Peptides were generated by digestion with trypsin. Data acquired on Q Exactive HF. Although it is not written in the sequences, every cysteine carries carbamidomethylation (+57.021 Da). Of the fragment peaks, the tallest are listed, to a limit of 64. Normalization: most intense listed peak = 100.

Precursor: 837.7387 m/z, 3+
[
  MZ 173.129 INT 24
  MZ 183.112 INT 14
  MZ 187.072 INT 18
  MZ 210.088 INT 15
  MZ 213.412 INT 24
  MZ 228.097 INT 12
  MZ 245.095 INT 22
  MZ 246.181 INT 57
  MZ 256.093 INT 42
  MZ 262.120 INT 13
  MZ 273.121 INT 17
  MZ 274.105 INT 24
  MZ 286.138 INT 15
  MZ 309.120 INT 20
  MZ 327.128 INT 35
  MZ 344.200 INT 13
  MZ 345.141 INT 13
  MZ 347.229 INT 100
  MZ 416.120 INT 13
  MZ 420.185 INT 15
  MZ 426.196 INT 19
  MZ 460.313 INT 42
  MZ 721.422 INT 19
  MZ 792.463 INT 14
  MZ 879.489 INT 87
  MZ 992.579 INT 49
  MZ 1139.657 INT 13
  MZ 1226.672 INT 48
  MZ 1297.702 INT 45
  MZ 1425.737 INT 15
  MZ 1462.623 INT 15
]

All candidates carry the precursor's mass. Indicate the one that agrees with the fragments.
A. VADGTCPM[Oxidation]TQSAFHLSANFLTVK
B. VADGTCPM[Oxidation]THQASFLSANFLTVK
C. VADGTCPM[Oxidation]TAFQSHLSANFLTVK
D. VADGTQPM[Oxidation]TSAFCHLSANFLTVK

VADGTCPM[Oxidation]THQASFLSANFLTVK, labeled B. For the b and y ions, the match counts are 8 for A, 11 for B, 8 for C and 8 for D.

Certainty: confident, 98%
Interpreted peaks: {"internal AD": 187.07, "internal PM[Oxidation]": 245.10, "y2": 246.18, "internal DGT-H2O": 256.09, "internal NF": 262.12, "internal SAN": 273.12, "internal DGT": 274.11, "b3": 286.14, "internal ADGT": 345.14, "y3": 347.23, "internal SANF": 420.19, "b5-H2O": 426.20, "y4": 460.31, "y6": 721.42, "y7": 792.46, "y8": 879.49, "y9": 992.58, "y10": 1139.66, "y11": 1226.67, "y12": 1297.70}